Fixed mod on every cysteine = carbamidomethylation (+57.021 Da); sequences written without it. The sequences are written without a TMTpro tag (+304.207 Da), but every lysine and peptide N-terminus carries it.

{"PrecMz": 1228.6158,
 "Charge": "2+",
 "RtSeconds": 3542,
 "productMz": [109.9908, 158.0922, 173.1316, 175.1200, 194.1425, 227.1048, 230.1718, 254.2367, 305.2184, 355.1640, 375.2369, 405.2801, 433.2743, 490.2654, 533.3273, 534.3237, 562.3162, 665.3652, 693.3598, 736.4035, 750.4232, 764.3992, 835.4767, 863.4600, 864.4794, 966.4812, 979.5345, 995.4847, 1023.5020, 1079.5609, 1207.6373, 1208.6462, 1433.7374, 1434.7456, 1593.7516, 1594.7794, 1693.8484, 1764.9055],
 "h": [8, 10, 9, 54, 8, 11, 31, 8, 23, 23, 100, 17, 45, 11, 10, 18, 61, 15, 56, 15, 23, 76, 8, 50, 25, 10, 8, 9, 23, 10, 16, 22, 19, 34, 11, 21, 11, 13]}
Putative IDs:
1. QEMAVCPEQLSEFLDSLR (almost certain)
Theoretical neutral mass: 2455.2048 Da | Mass error: +5.0 ppm | Share of listed intensity explained: 79% | Bond coverage: 13 of 17 | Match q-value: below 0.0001 | Protein's organism: Mus musculus | Residues the ladder does not order: P7-E8, S11-E12, F13-L14, S16-L17
Peaks accounted for: {"y1-NH3": 158.0922, "y1": 175.1200, "internal PE": 227.1048, "intact tag": 305.2184, "internal PEQ": 355.1640, "y3": 375.2369, "a1": 405.2801, "b1": 433.2743, "y4": 490.2654, "a2": 534.3237, "b2": 562.3162, "a3": 665.3652, "b3": 693.3598, "a4": 736.4035, "y6": 750.4232, "b4": 764.3992, "a5": 835.4767, "b5": 863.4600, "y8": 966.4812, "b6": 1023.5020, "y9": 1079.5609, "y10": 1207.6373, "y10 M+1": 1208.6462, "y12": 1433.7374, "y13": 1593.7516}

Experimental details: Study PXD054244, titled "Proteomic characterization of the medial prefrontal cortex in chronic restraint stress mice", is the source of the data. The sample derives from Mus musculus. Medial prefrontal cortex lysed in SDS buffer with protease inhibitors, reduced with DTT, alkylated with iodoacetamide, acetone precipitated, digested, TMT labelled; LC-MS/MS on Orbitrap Fusion Lumos. The sample: material: medial prefrontal cortex. Digestion: trypsin. Acquired on Orbitrap Fusion Lumos.